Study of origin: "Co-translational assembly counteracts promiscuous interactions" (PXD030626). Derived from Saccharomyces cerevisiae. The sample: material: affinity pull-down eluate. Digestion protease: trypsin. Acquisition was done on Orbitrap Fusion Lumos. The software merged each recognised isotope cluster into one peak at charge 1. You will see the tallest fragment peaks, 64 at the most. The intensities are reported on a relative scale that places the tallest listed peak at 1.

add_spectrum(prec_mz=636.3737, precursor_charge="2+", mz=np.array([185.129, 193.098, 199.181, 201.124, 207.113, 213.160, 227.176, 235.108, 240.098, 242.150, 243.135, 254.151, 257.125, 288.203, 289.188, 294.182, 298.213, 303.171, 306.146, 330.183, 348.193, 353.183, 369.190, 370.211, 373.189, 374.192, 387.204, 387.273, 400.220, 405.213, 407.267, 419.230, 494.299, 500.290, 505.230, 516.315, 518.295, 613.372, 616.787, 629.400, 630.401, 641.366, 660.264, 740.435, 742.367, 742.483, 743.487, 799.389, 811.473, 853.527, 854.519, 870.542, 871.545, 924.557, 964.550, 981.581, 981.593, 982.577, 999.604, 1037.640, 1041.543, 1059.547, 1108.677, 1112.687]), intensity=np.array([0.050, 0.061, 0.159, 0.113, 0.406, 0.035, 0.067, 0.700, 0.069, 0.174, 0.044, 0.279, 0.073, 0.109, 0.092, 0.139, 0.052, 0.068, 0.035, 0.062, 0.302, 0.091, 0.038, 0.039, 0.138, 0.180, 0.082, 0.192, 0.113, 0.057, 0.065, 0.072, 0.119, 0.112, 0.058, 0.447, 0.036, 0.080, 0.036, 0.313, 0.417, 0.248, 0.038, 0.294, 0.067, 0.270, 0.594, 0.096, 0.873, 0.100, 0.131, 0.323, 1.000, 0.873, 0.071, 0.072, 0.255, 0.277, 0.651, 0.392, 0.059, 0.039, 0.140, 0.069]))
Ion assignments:
y_2 294.182
y_3 407.267
y_4 494.299
y_5 641.366
y_6 740.435
y_7 811.473
y_8 924.557
y_9 1037.640
y_10 1108.677
b_2 235.108
b_3 348.193
b_3-18 330.183
b_6-18 613.372
a_2 207.113
int. AIL 298.213
int. AVFS 405.213
Top candidate: YAILAVFSIFK - confident, 99%
Modifications: none
Chemical formula: C65H98N12O14
Bond coverage: 9 of 10
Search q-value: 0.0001
Organism: Saccharomyces cerevisiae
Neutral mass: 1270.733 Da
Order not fixed by the main ion series: F10-K11